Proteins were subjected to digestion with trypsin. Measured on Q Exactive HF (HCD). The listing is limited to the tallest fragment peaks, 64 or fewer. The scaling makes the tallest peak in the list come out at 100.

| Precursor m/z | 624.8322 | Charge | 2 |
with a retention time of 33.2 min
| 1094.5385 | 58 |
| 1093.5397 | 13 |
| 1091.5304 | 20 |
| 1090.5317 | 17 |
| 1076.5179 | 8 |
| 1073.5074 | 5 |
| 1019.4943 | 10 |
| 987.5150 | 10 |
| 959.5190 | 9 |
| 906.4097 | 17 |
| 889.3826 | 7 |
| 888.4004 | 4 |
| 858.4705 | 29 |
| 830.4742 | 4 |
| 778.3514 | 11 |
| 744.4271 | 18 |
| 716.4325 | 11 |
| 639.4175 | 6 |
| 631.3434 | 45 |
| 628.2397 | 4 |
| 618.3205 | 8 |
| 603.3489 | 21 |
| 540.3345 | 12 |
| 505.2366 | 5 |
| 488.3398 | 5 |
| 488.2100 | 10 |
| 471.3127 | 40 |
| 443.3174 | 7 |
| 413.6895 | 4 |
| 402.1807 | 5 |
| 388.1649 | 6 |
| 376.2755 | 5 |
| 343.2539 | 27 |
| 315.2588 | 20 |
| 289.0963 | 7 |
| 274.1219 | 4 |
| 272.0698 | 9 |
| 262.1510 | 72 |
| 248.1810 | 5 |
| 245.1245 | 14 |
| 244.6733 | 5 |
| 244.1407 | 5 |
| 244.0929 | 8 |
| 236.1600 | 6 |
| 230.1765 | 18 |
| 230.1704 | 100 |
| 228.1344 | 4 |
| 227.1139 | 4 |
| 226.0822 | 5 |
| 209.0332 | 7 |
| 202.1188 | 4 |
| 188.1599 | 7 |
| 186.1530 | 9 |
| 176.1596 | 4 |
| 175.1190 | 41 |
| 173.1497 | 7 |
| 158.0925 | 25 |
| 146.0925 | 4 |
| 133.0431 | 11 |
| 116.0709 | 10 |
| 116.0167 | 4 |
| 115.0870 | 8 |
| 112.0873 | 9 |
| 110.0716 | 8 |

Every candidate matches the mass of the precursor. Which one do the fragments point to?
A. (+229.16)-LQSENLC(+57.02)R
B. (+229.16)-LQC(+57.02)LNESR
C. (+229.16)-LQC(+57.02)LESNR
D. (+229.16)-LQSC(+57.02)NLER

Best fit: B

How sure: confident, 99%
Peak identities: 230.1704 [tag ion], 262.1510 [y2], 631.3434 [b3], 175.1190 [y1], 471.3127 [b2], 858.4705 [b5], 343.2539 [b1], 158.0925 [y1-17], 603.3489 [a3], 315.2588 [a1], 744.4271 [b4], 906.4097 [y7], 245.1245 [y2-17], 716.4325 [a4], 133.0431 [C(cam) immonium], 778.3514 [y6], 488.2100 [y4-17], 987.5150 [b6], 959.5190 [a6], 112.0873 [R-17 immonium], 244.0929 [NE internal], 618.3205 [y5], 889.3826 [y7-17], 289.0963 [QC(+57.02) internal], 443.3174 [a2], 388.1649 [C(+57.02)LN internal], 505.2366 [y4], 402.1807 [QC(+57.02)L internal], 226.0822 [NE-18 internal], 244.1407 [y2-18], 228.1344 [LN internal], 274.1219 [C(+57.02)L internal], 888.4004 [y7-18], 830.4742 [a5]